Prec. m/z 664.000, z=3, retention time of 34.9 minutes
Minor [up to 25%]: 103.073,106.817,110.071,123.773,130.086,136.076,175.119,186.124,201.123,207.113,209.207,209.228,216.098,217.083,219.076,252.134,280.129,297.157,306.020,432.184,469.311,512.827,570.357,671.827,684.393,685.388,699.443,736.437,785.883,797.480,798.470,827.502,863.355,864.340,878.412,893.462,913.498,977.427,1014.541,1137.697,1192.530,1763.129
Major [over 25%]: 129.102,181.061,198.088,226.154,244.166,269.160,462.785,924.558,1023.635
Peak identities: 244.166: y2, 469.311: y4, 570.357: y5, 685.388: y6, 798.470: y7, 913.498: y8, 1014.541: y9, 186.124: b2, 863.355: b8, 432.184: b8^2+, 1192.530: b11, 129.102: y1-18, 130.086: y1-17, 226.154: y2-18, 785.883: y14-18^2+
Likeliest peptide: GKSESQMDITDIN[+0.9840]TPKPK
Match confidence: very high, 98%
Competing matches: none
Chemical formula: C83H140N22O32S; Intensity explained: 30%; From protein: Neprilysin (MME, P08473); Taxon: Homo sapiens

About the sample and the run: The specimen is from Homo sapiens. Experimental condition: run type: fraction series; material: kidney cortex biopsy, pooled; fraction: gel slice 08. The proteins were cleaved with trypsin. Acquired on Q Exactive HF.